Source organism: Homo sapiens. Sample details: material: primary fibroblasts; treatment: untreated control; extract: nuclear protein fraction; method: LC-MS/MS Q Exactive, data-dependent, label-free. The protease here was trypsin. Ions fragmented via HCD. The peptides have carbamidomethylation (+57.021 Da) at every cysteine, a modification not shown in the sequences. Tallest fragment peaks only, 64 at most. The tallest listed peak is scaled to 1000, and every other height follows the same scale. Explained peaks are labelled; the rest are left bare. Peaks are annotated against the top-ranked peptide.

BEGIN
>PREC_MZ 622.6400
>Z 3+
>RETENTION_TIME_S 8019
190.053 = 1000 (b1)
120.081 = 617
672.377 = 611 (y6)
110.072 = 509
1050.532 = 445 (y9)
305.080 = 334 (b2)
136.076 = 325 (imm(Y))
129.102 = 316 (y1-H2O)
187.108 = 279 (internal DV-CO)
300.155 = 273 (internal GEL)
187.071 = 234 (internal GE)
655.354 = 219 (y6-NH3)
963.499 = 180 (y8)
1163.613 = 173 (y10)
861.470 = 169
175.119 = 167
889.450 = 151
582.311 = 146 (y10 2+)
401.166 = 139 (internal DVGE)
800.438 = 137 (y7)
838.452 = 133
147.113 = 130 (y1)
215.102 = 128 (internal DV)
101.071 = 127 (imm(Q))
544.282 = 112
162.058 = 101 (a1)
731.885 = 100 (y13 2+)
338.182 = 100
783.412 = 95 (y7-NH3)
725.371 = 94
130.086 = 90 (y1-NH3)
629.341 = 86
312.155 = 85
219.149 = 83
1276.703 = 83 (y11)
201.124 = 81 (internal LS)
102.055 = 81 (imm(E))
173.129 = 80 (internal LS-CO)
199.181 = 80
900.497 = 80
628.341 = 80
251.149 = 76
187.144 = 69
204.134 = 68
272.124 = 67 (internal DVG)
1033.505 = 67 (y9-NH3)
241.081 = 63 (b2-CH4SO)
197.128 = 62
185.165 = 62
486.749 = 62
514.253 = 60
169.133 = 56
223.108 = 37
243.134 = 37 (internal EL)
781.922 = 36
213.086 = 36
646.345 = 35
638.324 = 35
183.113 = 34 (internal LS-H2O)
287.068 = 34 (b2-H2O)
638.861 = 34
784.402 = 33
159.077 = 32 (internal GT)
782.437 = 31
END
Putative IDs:
1. (ac)-M(ox)DVGELLSYQPNRGTK: 0.99
Modified residues: acetylation on the N-terminus and oxidation on M1; Error: -0.4 ppm; From protein: Beta-catenin-like protein 1 (CTNNBL1, Q8WYA6); Protein positions: 1-16; Protein's organism: Homo sapiens; Stretches of unproven order: G4-E5, P11-T15